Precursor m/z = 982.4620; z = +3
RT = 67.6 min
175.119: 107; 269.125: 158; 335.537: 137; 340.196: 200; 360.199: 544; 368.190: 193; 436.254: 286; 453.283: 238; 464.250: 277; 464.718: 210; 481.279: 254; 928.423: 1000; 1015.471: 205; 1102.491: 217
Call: GPNVLPGAYGSLQSGEQTSSSPGNQGDGQR [high]
PTMs: none | Chemical formula: C120H189N39O48 | Calculated mass: 2944.3547 Da | Explained intensity: 84% | Backbone bonds with an ion: 7 of 29 | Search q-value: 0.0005 | Stretches of unproven order: G1-N3, P6-S19, P22-D27, G28-Q29
Matched peaks: y1 at 175.119, b3 at 269.125, a4 at 340.196, y3 at 360.199, b4 at 368.190, a5 at 453.283, b5-NH3 at 464.250, y9²⁺ at 464.718, b5 at 481.279, y9 at 928.423, y11 at 1102.491

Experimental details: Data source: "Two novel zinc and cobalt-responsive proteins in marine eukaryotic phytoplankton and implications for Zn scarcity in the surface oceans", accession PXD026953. Sample conditions: organism: Thalassiosira pseudonana; strain: CCMP1335; material: whole cells; treatment: cobalt added (no zinc); time: log phase; medium: EDTA-buffered trace metal seawater medium. The protease here was trypsin. Acquired on Q Exactive.